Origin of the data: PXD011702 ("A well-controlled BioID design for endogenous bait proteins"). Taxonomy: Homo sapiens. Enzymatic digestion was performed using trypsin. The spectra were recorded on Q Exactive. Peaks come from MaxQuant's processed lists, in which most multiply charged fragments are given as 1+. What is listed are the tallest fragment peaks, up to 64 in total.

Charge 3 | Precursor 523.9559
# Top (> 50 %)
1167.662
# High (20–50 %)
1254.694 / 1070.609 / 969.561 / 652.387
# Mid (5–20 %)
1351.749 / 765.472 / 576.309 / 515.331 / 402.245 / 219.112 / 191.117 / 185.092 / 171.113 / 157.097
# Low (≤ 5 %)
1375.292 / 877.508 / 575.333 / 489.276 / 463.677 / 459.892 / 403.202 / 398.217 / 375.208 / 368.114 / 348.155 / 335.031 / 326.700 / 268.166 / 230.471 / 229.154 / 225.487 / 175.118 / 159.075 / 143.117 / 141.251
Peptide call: FAPSPTGFLHLGGLR
Confidence in the match: 99%
Molecular formula: C74H112N20O18
Calculated monoisotopic mass: 1568.8463 Da
Mass error: -0.3 ppm
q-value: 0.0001
Protein match: Nondiscriminating glutamyl-tRNA synthetase EARS2, mitochondrial (EARS2, Q5JPH6)
Protein positions: 41-55
Species: Homo sapiens
Order not fixed by the main ion series: F1-A2, G7-F8, G12-L14
Peak identities: internal LG-CO 143.117; internal PS-CO 157.097; internal TG 159.075; internal LG 171.113; y1 175.118; internal PS 185.092; a2 191.117; b2 219.112; y6²⁺ 326.700; internal FLH 398.217; y4 402.245; b4 403.202; y5 515.331; y11-H2O²⁺ 575.333; y6 652.387; y7 765.472; y9 969.561; y10 1070.609; y11 1167.662; y12 1254.694; y13 1351.749